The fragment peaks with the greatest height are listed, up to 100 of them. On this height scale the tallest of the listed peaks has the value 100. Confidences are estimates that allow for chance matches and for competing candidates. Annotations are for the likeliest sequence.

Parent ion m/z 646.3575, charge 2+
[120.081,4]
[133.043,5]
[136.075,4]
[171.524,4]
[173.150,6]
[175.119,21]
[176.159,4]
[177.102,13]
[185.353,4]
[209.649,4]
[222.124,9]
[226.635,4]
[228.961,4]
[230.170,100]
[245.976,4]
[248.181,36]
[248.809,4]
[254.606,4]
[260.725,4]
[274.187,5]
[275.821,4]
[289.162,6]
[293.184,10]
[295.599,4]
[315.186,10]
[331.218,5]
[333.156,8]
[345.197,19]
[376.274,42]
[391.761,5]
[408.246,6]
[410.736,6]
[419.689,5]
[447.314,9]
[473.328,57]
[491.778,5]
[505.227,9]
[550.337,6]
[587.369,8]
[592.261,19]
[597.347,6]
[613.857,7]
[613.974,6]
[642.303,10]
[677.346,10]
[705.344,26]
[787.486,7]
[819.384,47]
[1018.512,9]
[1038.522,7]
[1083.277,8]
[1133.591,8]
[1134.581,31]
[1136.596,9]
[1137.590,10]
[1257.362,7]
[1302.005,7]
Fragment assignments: 376.274 (y(1) +K[TMT6plex]), 473.328 (y(2) +P), 587.369 (y(3) +N), 787.486 (y(5) +SI), 345.197 (b(1) +[TMT6plex]-D), 505.227 (b(2) +C[Carbamidomethyl]), 592.261 (b(3) +S), 705.344 (b(4) +I), 819.384 (b(5) +N), 677.346 (a(4)), 133.043 (imm. C(cam)), 230.170 (tag ion)
Call: [TMT6plex]-DC[Carbamidomethyl]SINPK[TMT6plex] (99%)
Modified residues: a TMT 6/10/11-plex tag on the N-terminus, carbamidomethylation on C2 and a TMT 6/10/11-plex tag on K7; Share of listed intensity explained: 50%; From protein: Bifunctional heparan sulfate N-deacetylase/N-sulfotransferase 1 (NDST1, P52848); Residues: 197-203; Taxon: Homo sapiens; Neutral mass: 1290.700 Da; Order taken from the database: none

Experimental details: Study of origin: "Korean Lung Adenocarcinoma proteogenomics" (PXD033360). Organism(s): Homo sapiens. The sample: material: lung tissue; clinical group: never-smoker lung adenocarcinoma without EGFR or ALK alteration; extract: tryptic peptides, high-pH reversed-phase fraction, global proteome; fraction: 11. Protease used: trypsin. Which instrument and fragmentation? Q Exactive and HCD.